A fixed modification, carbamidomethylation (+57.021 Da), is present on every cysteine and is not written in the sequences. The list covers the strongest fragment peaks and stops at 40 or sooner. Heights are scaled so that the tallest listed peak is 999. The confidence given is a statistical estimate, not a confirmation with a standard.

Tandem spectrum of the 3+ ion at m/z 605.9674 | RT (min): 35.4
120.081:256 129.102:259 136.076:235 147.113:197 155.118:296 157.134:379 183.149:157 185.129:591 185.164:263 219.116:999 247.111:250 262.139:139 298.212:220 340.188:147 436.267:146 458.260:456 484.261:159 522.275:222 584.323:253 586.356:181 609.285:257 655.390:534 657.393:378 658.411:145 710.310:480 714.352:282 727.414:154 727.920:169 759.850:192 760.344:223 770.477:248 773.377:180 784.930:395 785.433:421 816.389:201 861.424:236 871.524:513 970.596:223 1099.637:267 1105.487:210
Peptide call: IALVADQDEFTEATHR
Assignment confidence: strong
Calculated monoisotopic mass: 1814.8799 Da
Precursor error: +0.3 ppm
Share of listed intensity explained: 28%
Order not shown by the fragments: I1-A2, A5-Q7, D8-E9, T11-E12, A13-R16
Fragment ions:
| m/z | ion |
|---|---|
| 120.081 | F immonium |
| 157.134 | a2 |
| 185.129 | b2 |
| 298.212 | b3 |
| 484.261 | y4 |
| 710.310 | y12++ |
| 714.352 | y6 |
| 759.850 | y13++ |
| 816.389 | y14++ |
| 861.424 | y7 |
| 1105.487 | y9 |
Likely also present: M[+15.9949]VDGSPIEVTLAKPVDK/3 at m/z 605.66, with y1 147.113, b2 247.111, y2 262.139, y4 458.260, y5 586.356, y6 657.393, y7 770.477, y8 871.524, y9 970.596, y10 1099.637

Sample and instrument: The sample was sourced from Scophthalmus maximus. The sample: material: liver lipid droplets; time: 48 hours post-injection; treatment: PBS injection (control). Proteins were cut into peptides with trypsin. Which instrument and fragmentation? Q Exactive HF and HCD.